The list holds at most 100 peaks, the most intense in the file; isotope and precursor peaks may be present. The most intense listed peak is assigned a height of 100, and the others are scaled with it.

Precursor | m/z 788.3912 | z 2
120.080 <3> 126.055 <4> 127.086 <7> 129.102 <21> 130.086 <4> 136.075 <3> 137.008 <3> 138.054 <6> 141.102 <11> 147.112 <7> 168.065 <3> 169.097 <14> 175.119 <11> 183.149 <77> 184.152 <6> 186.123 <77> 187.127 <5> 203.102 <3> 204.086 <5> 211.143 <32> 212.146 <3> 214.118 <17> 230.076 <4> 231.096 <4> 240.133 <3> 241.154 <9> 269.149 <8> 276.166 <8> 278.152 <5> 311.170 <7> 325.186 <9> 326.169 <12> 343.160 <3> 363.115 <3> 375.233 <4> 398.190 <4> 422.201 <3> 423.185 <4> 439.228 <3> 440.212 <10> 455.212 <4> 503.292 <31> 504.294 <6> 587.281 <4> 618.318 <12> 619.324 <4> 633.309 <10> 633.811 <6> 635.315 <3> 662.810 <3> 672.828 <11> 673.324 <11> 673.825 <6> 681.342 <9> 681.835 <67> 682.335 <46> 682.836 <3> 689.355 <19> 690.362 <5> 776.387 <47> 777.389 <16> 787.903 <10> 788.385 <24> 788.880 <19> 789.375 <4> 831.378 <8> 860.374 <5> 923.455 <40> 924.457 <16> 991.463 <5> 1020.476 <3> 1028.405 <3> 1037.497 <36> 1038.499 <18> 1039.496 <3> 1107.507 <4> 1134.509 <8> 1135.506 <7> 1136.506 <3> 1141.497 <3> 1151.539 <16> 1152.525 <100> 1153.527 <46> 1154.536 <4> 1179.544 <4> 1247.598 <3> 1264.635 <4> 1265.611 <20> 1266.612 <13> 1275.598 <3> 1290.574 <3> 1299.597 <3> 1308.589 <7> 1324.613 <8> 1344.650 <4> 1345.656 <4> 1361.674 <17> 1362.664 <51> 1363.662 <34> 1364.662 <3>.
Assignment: NVPLN[Deamidated]NFSADQVTR
Certainty: firm, 98%
Next best: -
Mods: deamidation on N5
Formula: C67H106N20O24
Error: -0.7 ppm
Matched intensity: 80%
Bonds covered: 12 of 13
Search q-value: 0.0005
Taxon: Macaca mulatta
Neutral mass: 1574.768 Da
Fragment matches: 175.119 y1 | 276.166 y2 | 375.233 y3 | 503.292 y4 | 618.318 y5 | 689.355 y6 | 776.387 y7 | 923.455 y8 | 1037.497 y9 | 1152.525 y10 | 1265.611 y11 | 633.309 y11++ | 1362.664 y12 | 681.835 y12++ | 214.118 b2 | 311.170 b3 | 1020.476 y9-NH3 | 1134.509 y10-H2O | 1247.598 y11-H2O | 1344.650 y12-H2O | 672.828 y12-H2O++ | 635.315 b6-H2O | 186.123 a2 | 788.385 prec++ | 183.149 PL-CO internal | 211.143 PL internal | 230.076 N[Deamidated]N internal | 326.169 PLN[Deamidated] internal | 343.160 LN[Deamidated]N internal | 440.212 PLN[Deamidated]N internal | 587.281 PLN[Deamidated]NF internal | 120.080 imm(F) | 184.152 PL-CO internal 13C | 187.127 a2 13C | 212.146 PL internal 13C | 504.294 y4 13C | 619.324 y5 13C | 633.811 y11++ 13C | 673.324 y12-H2O++ 13C | 673.825 y12-H2O++ 13C2 | 682.335 y12++ 13C | 682.836 y12++ 13C2 | 690.362 y6 13C | 777.389 y7 13C | 788.880 prec++ 13C | 924.457 y8 13C | 1038.499 y9 13C | 1039.496 y9 13C2 | 1135.506 y10-H2O 13C | 1136.506 y10-H2O 13C2 | 1153.527 y10 13C | 1154.536 y10 13C2 | 1266.612 y11 13C | 1345.656 y12-H2O 13C | 1363.662 y12 13C | 1364.662 y12 13C2

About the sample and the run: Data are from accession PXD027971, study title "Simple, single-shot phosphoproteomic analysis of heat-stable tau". The study covers Macaca mulatta and Rattus norvegicus. Recorded for this sample: material: dorsolateral prefrontal cortex; time: 25.3 years of age; age group: aged; extract: heat-stable fraction, total lysate (unenriched). Protease: trypsin. Data were collected on Q Exactive.